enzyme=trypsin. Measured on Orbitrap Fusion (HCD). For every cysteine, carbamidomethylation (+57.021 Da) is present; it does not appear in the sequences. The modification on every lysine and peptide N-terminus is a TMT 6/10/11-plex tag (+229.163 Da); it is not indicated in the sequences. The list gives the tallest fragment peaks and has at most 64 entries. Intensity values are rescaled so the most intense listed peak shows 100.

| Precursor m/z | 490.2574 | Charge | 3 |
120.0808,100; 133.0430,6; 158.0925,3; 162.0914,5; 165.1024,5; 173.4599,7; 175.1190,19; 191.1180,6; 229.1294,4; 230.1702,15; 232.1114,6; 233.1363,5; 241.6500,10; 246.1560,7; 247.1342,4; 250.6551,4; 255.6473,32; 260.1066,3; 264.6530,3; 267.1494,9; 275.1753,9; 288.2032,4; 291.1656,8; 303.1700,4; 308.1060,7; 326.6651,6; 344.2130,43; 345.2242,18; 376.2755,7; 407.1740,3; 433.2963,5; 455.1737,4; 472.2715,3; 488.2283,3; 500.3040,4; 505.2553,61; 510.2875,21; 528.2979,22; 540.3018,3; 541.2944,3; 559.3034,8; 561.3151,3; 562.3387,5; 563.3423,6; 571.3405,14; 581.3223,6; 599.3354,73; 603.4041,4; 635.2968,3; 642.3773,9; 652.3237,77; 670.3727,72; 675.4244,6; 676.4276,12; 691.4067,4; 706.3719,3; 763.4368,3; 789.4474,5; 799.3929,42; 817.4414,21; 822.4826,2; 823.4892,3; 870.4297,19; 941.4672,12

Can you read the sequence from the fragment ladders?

From precursor m/z 490.2574 and charge 3+, the neutral mass comes to 1467.750 Da.

In the y series, reading runs from the C-terminus and begins at water plus a proton (19.018):
y1 175.1190: +156.1012 = R
y2 246.1560: +71.0370 = A
y3 345.2242: +99.0682 = V
y4 505.2553: +160.0311 = C(+57.02)
y5 652.3237: +147.0684 = F
y6 799.3929: +147.0692 = F
y7 870.4297: +71.0368 = A
y8 941.4672: +71.0375 = A
The whole peptide (MH+) lies 527.29 above the last y ion, matching residues not identified by this step

b ions: N-terminus first, starting mass one proton (1.007):
b1 344.2130: +343.2057 = N with the terminal +229.16
b3 528.2979: +184.0849 = a mass that would fit P + S
b4 599.3354: +71.0375 = A
b5 670.3727: +71.0373 = A
b6 817.4414: +147.0687 = F

These steps get as far as N<gap 184.0849>AAFFCVAR, leaving the gaps open.

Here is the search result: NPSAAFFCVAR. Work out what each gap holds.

184.0849: PS, 184.085 by calculation
Its calculated mass is 1467.750 Da, and the precursor gives 1467.750.

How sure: very high, 99%
Peak identities: imm F at 120.0808 | imm C(cam) at 133.0430 | y1-NH3 at 158.0925 | y1 at 175.1190 | y2-NH3 at 229.1294 | intact tag at 230.1702 | internal CV-CO at 232.1114 | y2 at 246.1560 | internal CV at 260.1066 | internal FC at 308.1060 | y5 2+ at 326.6651 | b1 at 344.2130 | y3 at 345.2242 | internal FCV at 407.1740 | internal FFC at 455.1737 | y4-NH3 at 488.2283 | a3 at 500.3040 | y4 at 505.2553 | b3-H2O at 510.2875 | b3 at 528.2979 | a4 at 571.3405 | b4-H2O at 581.3223 | b4 at 599.3354 | y5-NH3 at 635.2968 | a5 at 642.3773 | y5 at 652.3237 | b5 at 670.3727 | a6 at 789.4474 | y6 at 799.3929 | b6 at 817.4414 | y7 at 870.4297 | y8 at 941.4672